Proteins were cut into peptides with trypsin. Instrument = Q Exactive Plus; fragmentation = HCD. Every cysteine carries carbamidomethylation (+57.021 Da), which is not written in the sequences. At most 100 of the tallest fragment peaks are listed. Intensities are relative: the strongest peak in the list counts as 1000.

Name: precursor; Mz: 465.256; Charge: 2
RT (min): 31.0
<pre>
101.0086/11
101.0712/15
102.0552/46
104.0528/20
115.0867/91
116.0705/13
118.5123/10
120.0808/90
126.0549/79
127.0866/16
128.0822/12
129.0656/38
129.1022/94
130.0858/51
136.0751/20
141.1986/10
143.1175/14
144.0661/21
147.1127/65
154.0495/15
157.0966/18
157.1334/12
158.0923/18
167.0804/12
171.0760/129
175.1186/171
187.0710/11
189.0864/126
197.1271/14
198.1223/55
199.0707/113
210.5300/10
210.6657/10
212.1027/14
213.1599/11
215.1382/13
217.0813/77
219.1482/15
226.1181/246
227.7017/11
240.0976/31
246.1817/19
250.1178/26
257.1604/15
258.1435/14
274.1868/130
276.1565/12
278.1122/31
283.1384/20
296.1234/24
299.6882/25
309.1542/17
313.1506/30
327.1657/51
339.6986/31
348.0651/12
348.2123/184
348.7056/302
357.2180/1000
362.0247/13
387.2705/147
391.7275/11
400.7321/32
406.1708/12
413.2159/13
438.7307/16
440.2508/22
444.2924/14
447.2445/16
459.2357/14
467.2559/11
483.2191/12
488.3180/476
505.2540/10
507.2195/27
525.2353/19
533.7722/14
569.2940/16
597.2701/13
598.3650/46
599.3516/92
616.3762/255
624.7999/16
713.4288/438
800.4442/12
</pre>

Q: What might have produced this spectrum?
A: ESPQTLVR
Confidence in the match: 99%

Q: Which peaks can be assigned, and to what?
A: 357.2180 is y6^2; 488.3180 is y4; 713.4288 is y6; 348.7056 is y6-17^2; 616.3762 is y5; 226.1181 is internal-PQ; 348.2123 is y6-18^2; 175.1186 is y1; 387.2705 is y3; 274.1868 is y2; 189.0864 is a2; 199.0707 is b2-18; 599.3516 is y5-17; 217.0813 is b2; 198.1223 is internal-PQ-28; 327.1657 is internal-PQT; 598.3650 is y5-18; 102.0552 is a1; 400.7321 is y7^2; 313.1506 is internal-SPQ; 299.6882 is y5-18^2; 296.1234 is b3-18; 440.2508 is internal-PQTL; 158.0923 is y1-17; 309.1542 is internal-PQT-18; 101.0712 is immonium Q; 257.1604 is y2-17; 197.1271 is internal-TL-18; 215.1382 is internal-TL; 213.1599 is internal-LV; 391.7275 is y7-18^2